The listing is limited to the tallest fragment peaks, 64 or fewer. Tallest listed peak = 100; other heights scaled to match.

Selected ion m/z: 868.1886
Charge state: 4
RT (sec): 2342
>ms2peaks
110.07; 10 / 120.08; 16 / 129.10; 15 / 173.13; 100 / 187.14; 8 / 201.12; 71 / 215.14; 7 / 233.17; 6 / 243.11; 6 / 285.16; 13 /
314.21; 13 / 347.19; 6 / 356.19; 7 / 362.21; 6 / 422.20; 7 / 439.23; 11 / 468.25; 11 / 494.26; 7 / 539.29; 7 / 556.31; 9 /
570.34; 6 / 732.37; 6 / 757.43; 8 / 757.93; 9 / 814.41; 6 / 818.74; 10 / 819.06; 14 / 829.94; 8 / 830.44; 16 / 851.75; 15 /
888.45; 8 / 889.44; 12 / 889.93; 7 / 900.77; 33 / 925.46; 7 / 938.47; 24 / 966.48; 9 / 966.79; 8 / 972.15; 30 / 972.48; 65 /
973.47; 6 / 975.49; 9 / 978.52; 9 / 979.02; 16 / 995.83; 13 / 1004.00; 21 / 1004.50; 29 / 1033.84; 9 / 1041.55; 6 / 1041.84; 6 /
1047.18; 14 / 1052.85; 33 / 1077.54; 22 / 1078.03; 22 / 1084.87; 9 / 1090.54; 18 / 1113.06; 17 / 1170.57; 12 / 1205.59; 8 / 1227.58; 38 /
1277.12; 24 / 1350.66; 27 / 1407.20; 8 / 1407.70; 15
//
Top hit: SLLGNATLFVNDAFGTAHRAHASTEGVTHFAEK 99%
PTMs: none; Chemical formula: C153H233N45O48; Calculated mass: 3468.7175 Da; Share of listed intensity explained: 80%; Bonds covered: 20 of 32; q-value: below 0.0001; Protein match: Phosphoglycerate kinase (pgk, B2UKW8); Position in protein: 133-165; Residues whose order the peaks leave open: S1-L2, T16-A17, H18-A22, S23-E25, G26-V27, T28-H29, A31-K33
Ions assigned:
m/z 110.07: imm. H
m/z 120.08: imm. F
m/z 129.10: y1-H2O
m/z 173.13: a2
m/z 187.14: int TL-CO
m/z 201.12: b2
m/z 215.14: int TL
m/z 243.11: int GNA
m/z 285.16: int LGN
m/z 314.21: b3
m/z 347.19: y3
m/z 356.19: int LGNA
m/z 362.21: int TLF
m/z 468.25: b5-NH3
m/z 494.26: y4
m/z 539.29: b6-NH3
m/z 556.31: b6
m/z 732.37: y6
m/z 814.41: y7-NH3
m/z 851.75: y24+++
m/z 888.45: y8
m/z 889.44: y16++
m/z 900.77: y25+++
m/z 938.47: y26+++
m/z 966.48: y18-H2O++
m/z 972.15: y27+++
m/z 972.48: y27+++ 13C
m/z 975.49: y18++
m/z 995.83: y28+++
m/z 1004.00: y19++
m/z 1004.50: y19++ 13C
m/z 1033.84: y29+++
m/z 1052.85: y30+++
m/z 1077.54: y20++
m/z 1090.54: y31+++
m/z 1113.06: y21++
m/z 1170.57: y22++
m/z 1205.59: y11
m/z 1227.58: y23++
m/z 1277.12: y24++
m/z 1350.66: y25++
m/z 1407.20: y26++
m/z 1407.70: y26++ 13C

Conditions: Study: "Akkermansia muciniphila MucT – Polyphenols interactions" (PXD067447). The origin of the sample is Akkermansia muciniphila ATCC BAA-835. Experimental condition: strain: MucT (ATCC BAA-835); material: cells; medium: basal medium; treatment: vehicle control; time: 21 h. The digesting enzyme was trypsin. Tandem mass spectra were obtained on Orbitrap Exploris 480 by means of HCD fragmentation.